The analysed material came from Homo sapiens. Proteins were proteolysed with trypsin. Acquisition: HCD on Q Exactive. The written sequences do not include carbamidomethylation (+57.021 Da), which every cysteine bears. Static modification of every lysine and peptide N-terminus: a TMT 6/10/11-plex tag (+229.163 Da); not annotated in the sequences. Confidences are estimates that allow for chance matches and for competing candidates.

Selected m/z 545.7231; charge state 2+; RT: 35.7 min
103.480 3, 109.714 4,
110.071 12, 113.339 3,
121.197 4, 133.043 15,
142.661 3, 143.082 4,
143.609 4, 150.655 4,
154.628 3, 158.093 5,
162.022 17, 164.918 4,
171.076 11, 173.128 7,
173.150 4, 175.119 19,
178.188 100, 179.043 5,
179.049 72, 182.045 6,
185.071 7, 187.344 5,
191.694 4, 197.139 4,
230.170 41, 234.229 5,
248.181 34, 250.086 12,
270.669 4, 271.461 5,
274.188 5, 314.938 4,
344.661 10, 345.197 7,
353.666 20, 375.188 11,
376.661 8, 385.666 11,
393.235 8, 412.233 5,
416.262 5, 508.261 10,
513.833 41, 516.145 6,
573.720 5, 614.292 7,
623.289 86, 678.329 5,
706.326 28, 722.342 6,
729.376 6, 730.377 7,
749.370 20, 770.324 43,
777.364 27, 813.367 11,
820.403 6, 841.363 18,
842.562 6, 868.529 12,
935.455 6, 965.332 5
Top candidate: YDDM[Oxidation]AAC (high)
Chemical formula: C41[13C]4H68N9[15N]O17S2; Precursor mass error: +0.6 ppm; From protein: 14-3-3 protein zeta/delta (YWHAZ, P63104); Precursor neutral mass: 1089.432 Da
Fragment matches:
  133.043 Imm-C(cam)
  179.049 y1
  230.170 whole tag
  250.086 y2
  393.235 b1
  508.261 b2
  623.289 b3
  706.326 b4-CH4SO
  770.324 b4
  777.364 b5-CH4SO
  813.367 a5
  841.363 b5